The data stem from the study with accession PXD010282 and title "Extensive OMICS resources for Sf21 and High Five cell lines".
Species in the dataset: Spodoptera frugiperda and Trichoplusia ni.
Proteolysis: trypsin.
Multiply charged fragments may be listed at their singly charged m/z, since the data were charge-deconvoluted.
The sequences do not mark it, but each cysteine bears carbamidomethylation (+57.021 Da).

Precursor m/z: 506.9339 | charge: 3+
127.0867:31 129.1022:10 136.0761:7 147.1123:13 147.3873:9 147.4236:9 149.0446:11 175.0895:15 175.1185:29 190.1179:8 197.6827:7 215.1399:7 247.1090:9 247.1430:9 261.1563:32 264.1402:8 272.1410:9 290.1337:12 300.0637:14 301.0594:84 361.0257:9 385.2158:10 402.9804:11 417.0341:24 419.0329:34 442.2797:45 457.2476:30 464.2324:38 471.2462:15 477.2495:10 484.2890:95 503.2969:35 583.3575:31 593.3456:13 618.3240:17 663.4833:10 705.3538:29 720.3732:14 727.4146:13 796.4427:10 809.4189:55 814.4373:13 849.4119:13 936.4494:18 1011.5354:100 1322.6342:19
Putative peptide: DRLVVSGSSDNTIR
Estimated probability: 99%
Modified residues: none; Calculated mass: 1517.7798 Da; Error: +0.1 ppm; Share of listed intensity explained: 30%; Backbone bonds with an ion: 9 of 13; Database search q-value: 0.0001; Measured neutral mass: 1517.780 Da; Order taken from the database: D1-L3, N11-I13
Peak labels:
| m/z | ion |
|---|---|
| 175.1185 | y1 |
| 385.2158 | b3 |
| 484.2890 | b4 |
| 503.2969 | y4 |
| 583.3575 | b5 |
| 618.3240 | y5 |
| 705.3538 | y6 |
| 727.4146 | b7 |
| 796.4427 | b8-H2O |
| 814.4373 | b8 |
| 849.4119 | y8 |
| 936.4494 | y9 |